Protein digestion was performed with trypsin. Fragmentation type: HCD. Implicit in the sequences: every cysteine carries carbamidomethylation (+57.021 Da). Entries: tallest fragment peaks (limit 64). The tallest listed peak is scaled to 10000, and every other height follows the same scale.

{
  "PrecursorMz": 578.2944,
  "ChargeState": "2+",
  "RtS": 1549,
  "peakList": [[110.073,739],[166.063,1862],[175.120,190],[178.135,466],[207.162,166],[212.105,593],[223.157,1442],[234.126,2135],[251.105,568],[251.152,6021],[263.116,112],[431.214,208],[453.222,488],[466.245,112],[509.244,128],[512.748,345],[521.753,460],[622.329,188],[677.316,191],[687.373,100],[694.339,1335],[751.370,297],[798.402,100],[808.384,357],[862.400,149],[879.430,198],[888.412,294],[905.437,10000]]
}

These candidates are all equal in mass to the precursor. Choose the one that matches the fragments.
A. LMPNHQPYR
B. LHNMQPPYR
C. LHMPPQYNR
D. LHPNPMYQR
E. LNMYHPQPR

D

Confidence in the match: 99%
Annotation:
110.073 → immonium H
175.120 → y1
212.105 → int. PN
223.157 → a2
251.152 → b2
453.222 → y7^2
466.245 → y3
521.753 → y8^2
677.316 → y5-NH3
694.339 → y5
808.384 → y6
888.412 → y7-NH3
905.437 → y7